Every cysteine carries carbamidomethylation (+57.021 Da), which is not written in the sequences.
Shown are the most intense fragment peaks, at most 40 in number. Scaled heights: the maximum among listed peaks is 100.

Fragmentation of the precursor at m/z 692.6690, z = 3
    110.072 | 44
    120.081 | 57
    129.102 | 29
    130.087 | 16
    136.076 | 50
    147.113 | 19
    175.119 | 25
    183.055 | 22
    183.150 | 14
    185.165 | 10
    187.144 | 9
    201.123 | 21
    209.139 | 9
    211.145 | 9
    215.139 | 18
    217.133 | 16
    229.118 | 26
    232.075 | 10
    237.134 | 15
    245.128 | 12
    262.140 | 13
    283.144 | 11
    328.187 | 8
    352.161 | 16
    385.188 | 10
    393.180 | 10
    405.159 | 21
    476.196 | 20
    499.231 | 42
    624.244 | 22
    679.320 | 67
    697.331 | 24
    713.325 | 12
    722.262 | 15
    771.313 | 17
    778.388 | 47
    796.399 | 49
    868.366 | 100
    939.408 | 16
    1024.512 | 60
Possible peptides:
1. HVDFPTVLDLAPFCAMDK	99%
Backbone bonds with an ion: 13 of 17
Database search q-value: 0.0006
Precursor neutral mass: 2074.985 Da
Residues whose order the peaks leave open: H1-V2, P5-T6, L8-D9, C14-A15
Fragment annotation:
147.11,y1
262.14,y2
393.18,y3
624.24,y5
771.31,y6
868.37,y7
939.41,y8
237.13,b2
352.16,b3
499.23,b4
697.33,b6
796.40,b7
1024.51,b9
129.10,y1-H2O
130.09,y1-NH3
679.32,b6-H2O
778.39,b7-H2O
209.14,a2
201.12,internal TV
217.13,internal FP-CO
229.12,internal LD
232.08,internal CA
245.13,internal FP
328.19,internal VLD
405.16,internal PFC
476.20,internal APFC
722.26,internal PFCAMD
110.07,immonium H
120.08,immonium F

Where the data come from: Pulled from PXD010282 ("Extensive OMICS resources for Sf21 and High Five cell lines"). Species in the dataset: Spodoptera frugiperda and Trichoplusia ni. Experimental condition: strain: Sf21; material: cells; extract: tryptic peptides, high pH reversed-phase prefractionated; method: MaxQuant Andromeda peak list, HCD FTMS. Peptides were produced with trypsin as the protease. Fragment m/z values are singly charged equivalents where a charge could be assigned, and as recorded otherwise.